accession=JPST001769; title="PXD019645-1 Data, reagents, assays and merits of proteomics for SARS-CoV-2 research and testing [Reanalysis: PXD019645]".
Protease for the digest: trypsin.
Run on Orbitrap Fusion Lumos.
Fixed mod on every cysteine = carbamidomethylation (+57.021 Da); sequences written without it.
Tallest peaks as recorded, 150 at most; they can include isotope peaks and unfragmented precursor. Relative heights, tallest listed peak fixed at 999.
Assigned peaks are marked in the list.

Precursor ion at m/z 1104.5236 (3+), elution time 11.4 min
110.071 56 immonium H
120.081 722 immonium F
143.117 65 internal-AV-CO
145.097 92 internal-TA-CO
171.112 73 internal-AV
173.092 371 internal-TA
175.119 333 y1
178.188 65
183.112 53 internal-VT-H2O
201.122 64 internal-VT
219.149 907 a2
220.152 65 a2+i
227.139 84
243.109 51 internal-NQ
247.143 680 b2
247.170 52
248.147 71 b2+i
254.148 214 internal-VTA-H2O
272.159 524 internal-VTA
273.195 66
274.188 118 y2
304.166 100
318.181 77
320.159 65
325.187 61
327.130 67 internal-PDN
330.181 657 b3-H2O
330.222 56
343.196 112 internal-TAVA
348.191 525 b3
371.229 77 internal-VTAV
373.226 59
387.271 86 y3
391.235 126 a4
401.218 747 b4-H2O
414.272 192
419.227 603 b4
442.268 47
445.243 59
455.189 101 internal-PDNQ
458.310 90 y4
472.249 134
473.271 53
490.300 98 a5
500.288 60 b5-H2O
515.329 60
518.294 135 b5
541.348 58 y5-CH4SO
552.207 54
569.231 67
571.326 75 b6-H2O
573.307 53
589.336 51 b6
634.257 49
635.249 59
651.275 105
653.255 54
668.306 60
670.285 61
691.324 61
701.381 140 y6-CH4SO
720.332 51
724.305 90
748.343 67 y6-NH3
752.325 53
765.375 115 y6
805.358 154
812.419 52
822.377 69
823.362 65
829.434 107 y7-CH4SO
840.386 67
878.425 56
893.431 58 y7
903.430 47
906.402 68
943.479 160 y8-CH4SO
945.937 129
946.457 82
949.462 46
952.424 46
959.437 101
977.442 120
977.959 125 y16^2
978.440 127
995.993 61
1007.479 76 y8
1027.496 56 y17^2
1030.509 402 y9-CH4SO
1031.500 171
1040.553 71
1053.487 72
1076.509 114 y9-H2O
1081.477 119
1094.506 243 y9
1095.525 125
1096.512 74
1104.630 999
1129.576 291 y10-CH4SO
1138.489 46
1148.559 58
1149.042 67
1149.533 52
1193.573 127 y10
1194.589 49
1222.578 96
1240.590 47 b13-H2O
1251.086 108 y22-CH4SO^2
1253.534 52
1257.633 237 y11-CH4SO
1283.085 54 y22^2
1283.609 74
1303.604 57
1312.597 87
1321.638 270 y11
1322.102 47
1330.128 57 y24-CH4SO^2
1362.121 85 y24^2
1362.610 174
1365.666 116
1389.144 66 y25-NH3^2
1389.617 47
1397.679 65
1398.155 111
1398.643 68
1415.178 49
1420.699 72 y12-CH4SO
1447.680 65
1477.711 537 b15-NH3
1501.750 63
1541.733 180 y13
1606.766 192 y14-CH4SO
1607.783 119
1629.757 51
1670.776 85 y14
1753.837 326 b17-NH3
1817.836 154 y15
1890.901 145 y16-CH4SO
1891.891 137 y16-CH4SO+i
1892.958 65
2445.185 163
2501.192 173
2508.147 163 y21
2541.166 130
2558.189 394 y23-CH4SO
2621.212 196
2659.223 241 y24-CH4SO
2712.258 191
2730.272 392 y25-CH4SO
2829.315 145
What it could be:
  FVTAVATGGPDNQVHFEGYQVSNQCM(ox)ALVR [99%]
Modifications: oxidation on M26; Elemental formula: C143H219N41O46S2; Monoisotopic mass: 3310.5499 Da; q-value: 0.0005; Precursor neutral mass: 3310.549 Da